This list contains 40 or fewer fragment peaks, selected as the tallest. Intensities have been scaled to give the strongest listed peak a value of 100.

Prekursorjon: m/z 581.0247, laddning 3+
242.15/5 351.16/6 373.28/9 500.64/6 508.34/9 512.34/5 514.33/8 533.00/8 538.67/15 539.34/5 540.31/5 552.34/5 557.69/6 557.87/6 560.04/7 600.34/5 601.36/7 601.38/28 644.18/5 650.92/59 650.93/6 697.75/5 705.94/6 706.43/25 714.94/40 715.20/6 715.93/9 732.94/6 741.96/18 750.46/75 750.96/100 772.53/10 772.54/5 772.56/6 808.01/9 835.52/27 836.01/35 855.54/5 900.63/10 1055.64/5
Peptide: AGIAQVSVDKGLKTLLK (prob. 99%)
Precursor mass error: +0.8 ppm | Backbone bonds with an ion: 9 of 16 | Protein: Trifunctional enzyme subunit alpha, mitochondrial (Hadha, Q8BMS1) | Protein's organism: Mus musculus
What each peak is: 373.28: y3 | 772.53: y7 | 900.63: y8 | 557.87: y10++ | 601.38: y11++ | 650.92: y12++ | 714.94: y13++ | 750.46: y14++ | 835.52: y16++ | 242.15: b3 | 540.31: b6 | 705.94: y13-H2O++ | 706.43: y13-NH3++ | 741.96: y14-NH3++ | 750.96: y14++ M+1

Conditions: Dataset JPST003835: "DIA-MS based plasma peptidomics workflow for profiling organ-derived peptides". The sample was sourced from Mus musculus. Sample conditions: material: liver; extract: endogenous peptide extract. Digestion: none; peptides measured without protease treatment. The mass spectrometer was timsTOF HT.